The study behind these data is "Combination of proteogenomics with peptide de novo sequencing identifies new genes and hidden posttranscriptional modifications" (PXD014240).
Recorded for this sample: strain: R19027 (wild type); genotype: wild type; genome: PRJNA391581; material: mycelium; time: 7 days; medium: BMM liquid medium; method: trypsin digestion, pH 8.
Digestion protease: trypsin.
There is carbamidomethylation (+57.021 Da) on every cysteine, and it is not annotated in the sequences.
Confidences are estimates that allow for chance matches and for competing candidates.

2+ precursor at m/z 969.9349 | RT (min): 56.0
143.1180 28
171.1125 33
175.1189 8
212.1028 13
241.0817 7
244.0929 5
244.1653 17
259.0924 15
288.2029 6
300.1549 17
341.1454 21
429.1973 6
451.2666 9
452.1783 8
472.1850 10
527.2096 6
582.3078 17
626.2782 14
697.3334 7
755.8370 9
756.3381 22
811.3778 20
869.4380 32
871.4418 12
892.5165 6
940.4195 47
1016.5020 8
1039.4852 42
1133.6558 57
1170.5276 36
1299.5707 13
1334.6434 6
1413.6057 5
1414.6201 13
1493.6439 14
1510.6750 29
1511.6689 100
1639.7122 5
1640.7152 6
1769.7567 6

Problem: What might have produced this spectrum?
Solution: AVEEPNEMVENDMYLR (confidence 99%)

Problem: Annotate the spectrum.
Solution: 175.1189 y1 +R; 288.2029 y2 +L; 451.2666 y3 +Y; 582.3078 y4 +M; 697.3334 y5 +D; 811.3778 y6 +N; 940.4195 y7 +E; 1039.4852 y8 +V; 1170.5276 y9 +M; 1299.5707 y10 +E; 1413.6057 y11 +N; 1510.6750 y12 +P; 755.8370 y12^2; 1639.7122 y13 +E; 171.1125 b2 +AV; 300.1549 b3 +E; 429.1973 b4 +E; 1493.6439 y12-17; 143.1180 a2; 212.1028 internal PN; 241.0817 internal EE-18; 244.0929 internal NE; 259.0924 internal EE; 341.1454 internal EPN; 472.1850 internal PNEM; 1640.7152 y13 M+1

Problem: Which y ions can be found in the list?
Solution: y1, y2, y3, y4, y5, y6, y7, y8, y9, y10, y11, y12 and y13.

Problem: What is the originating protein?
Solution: Uncharacterized protein (SMACR_05937, A0A8S8ZE80), residues 303 to 318.

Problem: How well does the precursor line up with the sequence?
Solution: That is an error of +2.7 ppm, since the calculated m/z is 969.9322.

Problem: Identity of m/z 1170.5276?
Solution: For m/z 1170.5276, the assignment is y9: the last 9 residues (MVENDMYLR), charge 1+.